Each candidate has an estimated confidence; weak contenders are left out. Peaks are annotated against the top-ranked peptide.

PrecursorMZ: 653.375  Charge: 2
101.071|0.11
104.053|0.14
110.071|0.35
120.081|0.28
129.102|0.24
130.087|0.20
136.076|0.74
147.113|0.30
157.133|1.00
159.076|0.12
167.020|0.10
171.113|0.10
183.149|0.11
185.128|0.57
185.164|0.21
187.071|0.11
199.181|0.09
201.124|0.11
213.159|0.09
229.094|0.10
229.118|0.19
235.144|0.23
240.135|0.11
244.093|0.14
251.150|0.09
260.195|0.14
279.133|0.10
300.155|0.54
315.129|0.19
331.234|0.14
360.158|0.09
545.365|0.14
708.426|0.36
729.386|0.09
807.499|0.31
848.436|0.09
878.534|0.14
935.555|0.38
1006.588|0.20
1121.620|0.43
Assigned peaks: y1 = 147.113; y2 = 260.195; y3 = 331.234; y5 = 545.365; y6 = 708.426; y7 = 807.499; y8 = 878.534; y9 = 935.555; y10 = 1006.588; y11 = 1121.620; b2 = 185.128; b3 = 300.155; y1-H2O = 129.102; y1-NH3 = 130.087; a2 = 157.133; internal DA-CO = 159.076; internal AV = 171.113; internal DA = 187.071; internal LD-CO = 201.124; internal LD = 229.118; internal DAG = 244.093; internal DAGA = 315.129; immonium Y = 136.076
Plausible peptides:
1. ALDAGAVYTLALK [99%]
Elemental formula: C60H100N14O18 | Intensity explained: 74% | Bonds covered: 10 of 12 | Source protein: Cytosolic 10-formyltetrahydrofolate dehydrogenase (ALDH1L1, O75891) | Residues: 508-520 | Observed mass: 1304.735 Da

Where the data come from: The biological material was derived from Homo sapiens. Sample details: method: Q Exactive, LC-MS/MS. Precursor fragmentation: HCD.